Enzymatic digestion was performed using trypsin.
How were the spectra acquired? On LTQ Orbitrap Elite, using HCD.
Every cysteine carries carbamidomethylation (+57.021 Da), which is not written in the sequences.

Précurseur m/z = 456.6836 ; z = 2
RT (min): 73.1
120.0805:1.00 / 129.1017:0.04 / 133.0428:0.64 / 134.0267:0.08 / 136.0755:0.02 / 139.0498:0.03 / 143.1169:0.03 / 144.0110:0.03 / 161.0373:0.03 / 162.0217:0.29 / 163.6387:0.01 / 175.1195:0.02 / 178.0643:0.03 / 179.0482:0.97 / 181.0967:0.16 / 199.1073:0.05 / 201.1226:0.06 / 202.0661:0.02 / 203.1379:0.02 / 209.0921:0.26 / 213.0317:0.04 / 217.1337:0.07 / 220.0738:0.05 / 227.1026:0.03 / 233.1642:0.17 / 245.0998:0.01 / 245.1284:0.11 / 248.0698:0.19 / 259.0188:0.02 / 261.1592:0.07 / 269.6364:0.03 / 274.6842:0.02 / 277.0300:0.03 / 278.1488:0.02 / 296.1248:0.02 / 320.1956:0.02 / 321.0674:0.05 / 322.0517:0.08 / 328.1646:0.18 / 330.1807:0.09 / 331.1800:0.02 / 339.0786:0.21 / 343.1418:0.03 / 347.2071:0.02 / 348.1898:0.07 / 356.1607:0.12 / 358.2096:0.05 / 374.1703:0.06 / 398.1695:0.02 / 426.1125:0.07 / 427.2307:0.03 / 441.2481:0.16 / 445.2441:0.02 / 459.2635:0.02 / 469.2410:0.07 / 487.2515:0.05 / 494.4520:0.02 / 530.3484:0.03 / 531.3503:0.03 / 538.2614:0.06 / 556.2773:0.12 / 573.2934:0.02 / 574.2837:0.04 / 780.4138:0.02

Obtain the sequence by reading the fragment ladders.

Precursor neutral mass is 911.353 Da (m/z 456.6836, charge state 2+).

y series read C-terminus first; origin at water plus a proton (19.018):
y1 179.0482: +160.0304 = C(+57.02)
y2 339.0786: +160.0304 = C(+57.02)
y3 426.1125: +87.0339 = S
Beyond the last y ion, up to the whole peptide (MH+): 486.25 = residues left unassigned

b ladder from the N-terminus, baseline proton = 1.007:
b2 227.1026: +226.0953 = a mass that would fit E + P
b3 374.1703: +147.0677 = F
b4 487.2515: +113.0812 = L/I
b5 574.2837: +87.0322 = S
From the last b ion to the whole peptide (MH+, less water): 320.07 = a mass that would fit C(+57.02) + C(+57.02)

Reading, N- to C-terminus: [gap 226.0953]FLSCC (unresolved stretches are given as masses). L is written for L/I.

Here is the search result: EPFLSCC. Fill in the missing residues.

Gap 226.0953 -> EP (226.095)
The peptide's calculated mass is 911.352 Da.

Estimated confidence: 98%
Annotation: 120.0805: imm. F; 133.0428: imm. C(cam); 161.0373: y1-H2O; 179.0482: y1; 199.1073: a2; 201.1226: int(LS); 209.0921: b2-H2O; 217.1337: int(PF-CO); 220.0738: int(SC-CO); 227.1026: b2; 233.1642: int(FL-CO); 245.1284: int(PF); 248.0698: int(SC); 261.1592: int(FL); 321.0674: y2-H2O; 330.1807: int(FLS-H2O); 339.0786: y2; 348.1898: int(FLS); 356.1607: b3-H2O; 358.2096: int(PFL); 374.1703: b3; 426.1125: y3; 445.2441: int(PFLS); 469.2410: b4-H2O; 487.2515: b4; 556.2773: b5-H2O; 574.2837: b5